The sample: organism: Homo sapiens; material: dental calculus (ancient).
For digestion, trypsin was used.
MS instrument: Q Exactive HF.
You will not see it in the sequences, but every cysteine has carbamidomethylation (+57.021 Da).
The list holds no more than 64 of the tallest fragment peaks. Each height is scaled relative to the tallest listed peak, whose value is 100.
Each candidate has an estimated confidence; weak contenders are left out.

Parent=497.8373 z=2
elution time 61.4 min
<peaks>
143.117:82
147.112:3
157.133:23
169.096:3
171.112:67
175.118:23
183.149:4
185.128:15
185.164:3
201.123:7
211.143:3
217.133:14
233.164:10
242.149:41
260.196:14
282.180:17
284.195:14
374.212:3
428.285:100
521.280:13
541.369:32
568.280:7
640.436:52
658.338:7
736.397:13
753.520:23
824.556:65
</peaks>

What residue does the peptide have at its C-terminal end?
K, that is, lysine.

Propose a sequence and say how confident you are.
AVALVLPALK
ID confidence: 0.99

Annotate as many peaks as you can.
428.29  y4
143.12  a2
171.11  b2
824.56  y8
640.44  y6
242.15  b3
541.37  y5
157.13  int(AL-CO)
753.52  y7
282.18  int(LPA)
185.13  int(AL)
260.20  y2
284.20  int(VAL)
183.15  int(LP-CO)
211.14  int(LP)
169.10  int(PA)
147.11  y1

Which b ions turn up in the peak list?
b2 and b3.

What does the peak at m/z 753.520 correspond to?
You are looking at y7 at m/z 753.520, which corresponds to the last 7 residues (LVLPALK), charge 1+.

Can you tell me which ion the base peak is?
mz=428.285; ion=y4; description=the last 4 residues (PALK), charge 1+